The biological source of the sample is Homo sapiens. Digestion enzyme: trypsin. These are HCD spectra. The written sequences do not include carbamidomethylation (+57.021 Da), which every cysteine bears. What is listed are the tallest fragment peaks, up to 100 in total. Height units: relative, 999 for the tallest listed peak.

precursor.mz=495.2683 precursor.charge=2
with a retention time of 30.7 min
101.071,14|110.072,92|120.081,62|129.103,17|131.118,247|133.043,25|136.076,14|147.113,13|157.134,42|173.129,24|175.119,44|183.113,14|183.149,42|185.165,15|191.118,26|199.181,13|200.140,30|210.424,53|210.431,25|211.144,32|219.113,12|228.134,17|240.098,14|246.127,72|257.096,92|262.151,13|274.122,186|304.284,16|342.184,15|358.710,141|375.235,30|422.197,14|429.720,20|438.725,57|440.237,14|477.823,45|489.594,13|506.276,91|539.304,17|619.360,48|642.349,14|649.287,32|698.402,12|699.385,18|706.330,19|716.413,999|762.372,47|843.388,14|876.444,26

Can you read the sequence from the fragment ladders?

The 2+ precursor ion, m/z 495.2683, has neutral mass 988.522 Da.

y ions, from the C-terminus, starting at water plus a proton (19.018):
y1 175.119: +156.101 = R
y2 262.151: +87.032 = S
y3 375.235: +113.084 = L/I
y4 506.276: +131.041 = M
y5 619.360: +113.084 = L/I
y6 716.413: +97.053 = P
y7 876.444: +160.031 = C(+57.02)
From the end of the y ladder to the whole peptide (MH+): 113.09 = L/I

Sequence matched: ICPLMISR (theoretical mass 988.520 Da). The ladders do not distinguish L from I.

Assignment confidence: confident, 99%
Fragment annotation: 133.043 is imm(C(cam)); 175.119 is y1; 183.149 is PL-CO internal; 211.144 is PL internal; 246.127 is a2; 262.151 is y2; 274.122 is b2; 342.184 is PLM internal; 358.710 is y6²⁺; 375.235 is y3; 429.720 is y7-H2O²⁺; 438.725 is y7²⁺; 506.276 is y4; 619.360 is y5; 698.402 is y6-H2O; 699.385 is y6-NH3; 716.413 is y6; 876.444 is y7